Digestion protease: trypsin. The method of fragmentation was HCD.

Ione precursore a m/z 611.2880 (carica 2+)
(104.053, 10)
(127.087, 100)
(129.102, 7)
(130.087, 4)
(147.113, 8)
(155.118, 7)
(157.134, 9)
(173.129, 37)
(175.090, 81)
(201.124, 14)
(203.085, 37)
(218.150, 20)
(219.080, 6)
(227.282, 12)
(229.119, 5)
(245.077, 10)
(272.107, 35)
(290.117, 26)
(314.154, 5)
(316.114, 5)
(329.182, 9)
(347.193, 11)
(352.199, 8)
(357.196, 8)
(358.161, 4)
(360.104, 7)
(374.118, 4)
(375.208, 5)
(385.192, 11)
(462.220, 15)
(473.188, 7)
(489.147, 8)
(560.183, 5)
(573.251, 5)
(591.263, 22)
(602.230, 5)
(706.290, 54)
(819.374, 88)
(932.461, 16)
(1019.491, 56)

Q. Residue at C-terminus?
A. K = lysine.

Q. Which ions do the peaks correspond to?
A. y1 at 147.113; y2 at 218.150; y3 at 347.193; y4 at 462.220; y5 at 591.263; y6 at 706.290; y7 at 819.374; y8 at 932.461; y9 at 1019.491; b2 at 203.085; b3 at 290.117; y1-H2O at 129.102; y1-NH3 at 130.087; y2-NH3 at 201.124; y3-H2O at 329.182; y5-H2O at 573.251; b3-H2O at 272.107; b4-H2O at 385.192; a2 at 175.090; internal MS at 219.080; internal ID at 229.119; internal DE at 245.077; internal DEA at 316.114; internal IDE at 358.161; internal DED at 360.104; internal EDE at 374.118; internal IDED at 473.188; internal DEDE at 489.147; imm. M at 104.053

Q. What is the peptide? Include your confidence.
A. AMSIIDEDEAK
Conf.: almost certain, 99%

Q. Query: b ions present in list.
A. b2 and b3.

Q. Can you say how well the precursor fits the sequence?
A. Compared with the calculated m/z (611.2870), the error amounts to +1.6 ppm.